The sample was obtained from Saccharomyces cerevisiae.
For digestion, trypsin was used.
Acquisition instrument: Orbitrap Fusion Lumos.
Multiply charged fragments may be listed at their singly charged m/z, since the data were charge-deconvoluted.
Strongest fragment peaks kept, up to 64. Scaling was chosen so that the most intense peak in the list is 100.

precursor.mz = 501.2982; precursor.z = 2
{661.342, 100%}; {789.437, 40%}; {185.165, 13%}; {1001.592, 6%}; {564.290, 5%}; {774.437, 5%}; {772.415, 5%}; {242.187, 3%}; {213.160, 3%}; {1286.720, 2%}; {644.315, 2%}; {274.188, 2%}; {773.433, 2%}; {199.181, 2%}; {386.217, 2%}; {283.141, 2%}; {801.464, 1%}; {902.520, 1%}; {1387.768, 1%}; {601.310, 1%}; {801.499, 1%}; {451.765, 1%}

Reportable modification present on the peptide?
Modifications to report: none.

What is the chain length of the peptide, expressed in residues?
9 residues.

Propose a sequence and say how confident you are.
* VIKPGQFGR, 99%

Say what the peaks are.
[(661.342, "y6"), (789.437, "y7"), (185.165, "a2"), (1001.592, "precursor"), (564.290, "y5"), (772.415, "y7-17"), (242.187, "internal IK"), (213.160, "b2"), (644.315, "y6-17"), (283.141, "internal PGQ"), (902.520, "y8"), (451.765, "y8^2")]

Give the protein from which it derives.
DNA-directed RNA polymerase I subunit RPA49 (RPA49, Q01080), residues 304 to 312.

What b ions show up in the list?
b2.

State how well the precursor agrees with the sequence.
The expected m/z is 501.2982, making the error 0.0 ppm.